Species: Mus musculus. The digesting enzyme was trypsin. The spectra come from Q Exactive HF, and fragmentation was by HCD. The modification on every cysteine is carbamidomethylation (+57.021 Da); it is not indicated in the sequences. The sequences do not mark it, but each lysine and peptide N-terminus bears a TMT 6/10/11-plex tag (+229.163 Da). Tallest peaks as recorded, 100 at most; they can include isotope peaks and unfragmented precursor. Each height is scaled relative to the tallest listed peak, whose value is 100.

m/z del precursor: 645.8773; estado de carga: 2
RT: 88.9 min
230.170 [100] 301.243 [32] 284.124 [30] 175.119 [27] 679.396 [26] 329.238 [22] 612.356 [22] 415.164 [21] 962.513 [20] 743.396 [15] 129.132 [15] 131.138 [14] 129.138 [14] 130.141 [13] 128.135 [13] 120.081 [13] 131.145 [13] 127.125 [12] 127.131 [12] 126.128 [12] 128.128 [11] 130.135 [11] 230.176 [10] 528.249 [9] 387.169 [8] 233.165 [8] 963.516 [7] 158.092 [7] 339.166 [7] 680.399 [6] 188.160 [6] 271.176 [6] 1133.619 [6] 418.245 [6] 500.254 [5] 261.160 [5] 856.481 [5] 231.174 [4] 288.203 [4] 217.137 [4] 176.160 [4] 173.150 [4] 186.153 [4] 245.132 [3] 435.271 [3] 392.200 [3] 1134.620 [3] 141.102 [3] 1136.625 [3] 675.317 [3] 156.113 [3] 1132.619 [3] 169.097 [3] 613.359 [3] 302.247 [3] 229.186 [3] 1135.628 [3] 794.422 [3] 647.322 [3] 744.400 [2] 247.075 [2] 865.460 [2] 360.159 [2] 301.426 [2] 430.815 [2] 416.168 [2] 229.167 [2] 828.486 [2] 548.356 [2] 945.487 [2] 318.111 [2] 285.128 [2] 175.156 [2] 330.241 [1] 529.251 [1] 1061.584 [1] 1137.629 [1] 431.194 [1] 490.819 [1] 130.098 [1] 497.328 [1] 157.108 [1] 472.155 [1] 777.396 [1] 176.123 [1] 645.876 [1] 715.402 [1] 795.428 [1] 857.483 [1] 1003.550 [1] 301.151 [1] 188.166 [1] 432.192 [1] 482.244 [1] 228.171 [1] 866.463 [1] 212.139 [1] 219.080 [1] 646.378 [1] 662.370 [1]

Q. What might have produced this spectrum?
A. VPADMIFLR (near certain)

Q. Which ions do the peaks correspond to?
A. immonium F 120.081, reporter ion 126.128, reporter ion 127.125, reporter ion 127.131, reporter ion 128.128, reporter ion 128.135, reporter ion 129.132, reporter ion 129.138, reporter ion 130.135, reporter ion 130.141, reporter ion 131.138, reporter ion 131.145, PA-CO internal 141.102, y1-H2O+ 157.108, y1-NH3+ 158.092, PA internal 169.097, y1+ 175.119, y1+ isotope 176.123, MI-CO internal 217.137, DM-CO internal 219.080, cleaved tag 230.170, cleaved tag isotope 231.174, IF-CO internal 233.165, MI internal 245.132, DM internal 247.075, IF internal 261.160, y2-NH3+ 271.176, PAD internal 284.124, PAD internal isotope 285.128, y2+ 288.203, a1+ 301.243, a1+ isotope 302.247, ADM internal 318.111, b1+ 329.238, b1+ isotope 330.241, DMI internal 360.159, MIF internal 392.200, PADM internal 415.164, PADM internal isotope 416.168, y3-NH3+ 418.245, ADMI internal 431.194, y3+ 435.271, b3+ 497.328, PADMI internal 528.249, PADMI internal isotope 529.251, y4+ 548.356, b4+ 612.356, b4+ isotope 613.359, precursor++ 645.876, precursor++ isotope 646.378, y5-NH3+ 662.370, PADMIF internal 675.317, y5+ 679.396, y5+ isotope 680.399, a5+ 715.402, b5+ 743.396, b5+ isotope 744.400, y6-NH3+ 777.396, y6+ 794.422, y6+ isotope 795.428, a6+ 828.486, b6+ 856.481, b6+ isotope 857.483, y7+ 865.460, y7+ isotope 866.463, y8-NH3+ 945.487, y8+ 962.513, y8+ isotope 963.516, b7+ 1003.550

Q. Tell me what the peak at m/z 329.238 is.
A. The peak at m/z 329.238 belongs to b1+, i.e. the first residue (V), charge 1+.

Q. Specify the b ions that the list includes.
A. b1, b3, b4, b5, b6 and b7.

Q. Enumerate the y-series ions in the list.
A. y1, y2, y3, y4, y5, y6, y7 and y8.

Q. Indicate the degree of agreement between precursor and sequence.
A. theoretical_mz=645.8757; error=+2.5 ppm.